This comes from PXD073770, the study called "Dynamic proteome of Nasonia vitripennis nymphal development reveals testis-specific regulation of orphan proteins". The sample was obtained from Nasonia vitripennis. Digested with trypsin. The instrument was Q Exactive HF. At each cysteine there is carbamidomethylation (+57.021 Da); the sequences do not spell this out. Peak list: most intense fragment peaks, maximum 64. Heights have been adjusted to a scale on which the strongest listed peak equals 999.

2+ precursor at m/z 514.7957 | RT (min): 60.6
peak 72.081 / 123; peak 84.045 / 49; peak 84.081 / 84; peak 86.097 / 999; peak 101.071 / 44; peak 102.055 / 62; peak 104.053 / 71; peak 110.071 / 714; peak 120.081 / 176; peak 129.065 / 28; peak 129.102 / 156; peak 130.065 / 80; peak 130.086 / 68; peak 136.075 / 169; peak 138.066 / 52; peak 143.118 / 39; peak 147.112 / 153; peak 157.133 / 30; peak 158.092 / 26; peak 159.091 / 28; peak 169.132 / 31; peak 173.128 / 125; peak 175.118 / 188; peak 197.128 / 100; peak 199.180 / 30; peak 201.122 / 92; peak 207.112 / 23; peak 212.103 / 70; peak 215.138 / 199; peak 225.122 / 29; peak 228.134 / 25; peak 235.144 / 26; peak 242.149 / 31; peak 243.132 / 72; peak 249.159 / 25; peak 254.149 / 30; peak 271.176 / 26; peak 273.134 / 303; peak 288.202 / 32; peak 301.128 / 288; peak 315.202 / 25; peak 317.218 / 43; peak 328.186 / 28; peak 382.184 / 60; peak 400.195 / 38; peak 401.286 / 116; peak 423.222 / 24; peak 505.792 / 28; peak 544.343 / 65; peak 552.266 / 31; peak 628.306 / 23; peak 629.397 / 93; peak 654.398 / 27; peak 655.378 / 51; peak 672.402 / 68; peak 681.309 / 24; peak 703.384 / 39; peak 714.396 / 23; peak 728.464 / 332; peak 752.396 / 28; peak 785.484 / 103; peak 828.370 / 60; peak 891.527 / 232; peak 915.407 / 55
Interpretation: HYVLDLLR, almost certain, 99%
Modified residues: none
Molecular formula: C48H77N13O12
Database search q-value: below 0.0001
Species: Nasonia vitripennis
Identified fragments: 86.10 [imm L/I] | 110.07 [imm H] | 728.46 [y6] | 273.13 [a2] | 301.13 [b2] | 891.53 [y7] | 175.12 [y1] | 136.08 [imm Y] | 72.08 [imm V] | 401.29 [y3] | 629.40 [y5] | 382.18 [b3-H2O] | 400.20 [b3] | 288.20 [y2] | 505.79 [prec-H2O++] | 328.19 [int. VLD] | 271.18 [y2-NH3] | 158.09 [y1-NH3] | 315.20 [y5++] | 628.31 [b5]